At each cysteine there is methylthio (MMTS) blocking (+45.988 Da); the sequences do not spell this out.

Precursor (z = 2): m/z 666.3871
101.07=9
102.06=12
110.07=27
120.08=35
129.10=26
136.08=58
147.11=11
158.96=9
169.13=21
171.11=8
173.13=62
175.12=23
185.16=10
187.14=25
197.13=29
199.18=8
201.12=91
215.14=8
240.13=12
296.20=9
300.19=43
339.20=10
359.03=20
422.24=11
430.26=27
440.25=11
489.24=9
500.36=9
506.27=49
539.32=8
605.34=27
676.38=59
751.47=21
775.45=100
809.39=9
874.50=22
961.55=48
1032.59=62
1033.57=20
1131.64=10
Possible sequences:
  SIVASVVAVPYAR: near certain
Formula: C61H102N16O17
Calculated monoisotopic mass: 1330.7609 Da
Error: -0.9 ppm
Explained intensity: 69%
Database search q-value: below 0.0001
Source protein: Siderophore iron transporter ENB1 (ENB1, Q08299)
Organism: Saccharomyces cerevisiae
Neutral mass: 1330.760 Da
Order not fixed by the main ion series: S1-I2, P10-A12
Ions assigned:
775.45,y7
201.12,b2
1032.59,y10
173.13,a2
676.38,y6
136.08,immonium Y
506.27,y4
961.55,y9
300.19,b3
197.13,internal VP
605.34,y5
175.12,y1
874.50,y8
169.13,internal VP-28
440.25,b5-18
1131.64,y11
489.24,y4-17
539.32,b6-18
171.11,internal VA

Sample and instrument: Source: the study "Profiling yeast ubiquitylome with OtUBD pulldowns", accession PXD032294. In terms of species, the sample is from Saccharomyces cerevisiae. Conditions of this sample: material: whole cell lysate, affinity pulldown eluate; medium: YPD; time: mid-exponential phase. Protease: trypsin. The mass spectrometer was Q Exactive.